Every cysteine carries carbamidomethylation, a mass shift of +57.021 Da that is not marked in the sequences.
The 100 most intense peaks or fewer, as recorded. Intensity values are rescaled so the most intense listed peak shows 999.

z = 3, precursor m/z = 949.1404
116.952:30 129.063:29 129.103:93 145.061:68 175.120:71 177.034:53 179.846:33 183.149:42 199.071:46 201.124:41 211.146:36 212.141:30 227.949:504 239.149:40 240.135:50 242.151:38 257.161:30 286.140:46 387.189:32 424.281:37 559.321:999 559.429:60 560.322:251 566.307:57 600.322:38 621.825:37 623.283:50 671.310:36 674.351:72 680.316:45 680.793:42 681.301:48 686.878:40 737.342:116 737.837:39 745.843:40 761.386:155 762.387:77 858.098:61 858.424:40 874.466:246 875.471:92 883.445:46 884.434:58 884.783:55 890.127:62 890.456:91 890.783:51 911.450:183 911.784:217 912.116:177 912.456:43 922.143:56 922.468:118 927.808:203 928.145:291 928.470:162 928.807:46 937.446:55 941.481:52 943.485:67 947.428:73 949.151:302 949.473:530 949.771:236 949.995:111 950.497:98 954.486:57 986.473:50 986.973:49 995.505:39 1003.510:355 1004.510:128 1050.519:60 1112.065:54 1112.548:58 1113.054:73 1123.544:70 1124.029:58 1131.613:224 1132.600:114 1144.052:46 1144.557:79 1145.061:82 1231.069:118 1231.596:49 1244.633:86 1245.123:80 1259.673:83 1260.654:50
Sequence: LPM(ox)NKEW(diox)PSNLDLQKELSDPSSIR
Estimated confidence: 0.85
Other contenders: none
Chemical formula: C122H197N33O43S; Precursor error: +1.1 ppm; Share of listed intensity explained: 58%; Precursor neutral mass: 2844.399 Da; Stretches of unproven order: N4-K5, E6-W7, P8-N10, L11-D12, P20-I23
Explained peaks: y1 at 175.120, a2 at 183.149, int(LS) at 201.124, b2 at 211.146, int(LQ) at 242.151, int(QK) at 257.161, y5 at 559.321, y5 isotope at 560.322, y10(2+) at 566.307, b5 at 600.322, y11-NH3(2+) at 621.825, b10(2+) at 623.283, b11-NH3(2+) at 671.310, y6 at 674.351, y12(2+) at 686.878, b12(2+) at 737.342, y7 at 761.386, y7 isotope at 762.387, y8 at 874.466, y8 isotope at 875.471, y23(3+) at 911.450, y23(3+) isotope at 911.784, y23(3+) 2nd isotope at 912.116, y23(3+) 3rd isotope at 912.456, precursor-CH4SO(3+) at 927.808, precursor-CH4SO(3+) isotope at 928.145, y17-NH3(2+) at 941.481, precursor-NH3(3+) at 943.485, b7 at 947.428, precursor(3+) at 949.151, b16(2+) at 986.473, b16(2+) isotope at 986.973, y9 at 1003.510, y9 isotope at 1004.510, y18-NH3(2+) at 1050.519, y19(2+) at 1123.544, y10 at 1131.613, b19(2+) at 1144.052, b19(2+) isotope at 1144.557, b19(2+) 2nd isotope at 1145.061, y21(2+) at 1244.633, y11 at 1259.673

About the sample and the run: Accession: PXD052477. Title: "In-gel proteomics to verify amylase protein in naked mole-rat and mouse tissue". The study covers Mus musculus and Heterocephalus glaber. Conditions of this sample: extract: in-gel tryptic digest. Digestion was done with trypsin. Instrument = Orbitrap Exploris 480; fragmentation = HCD.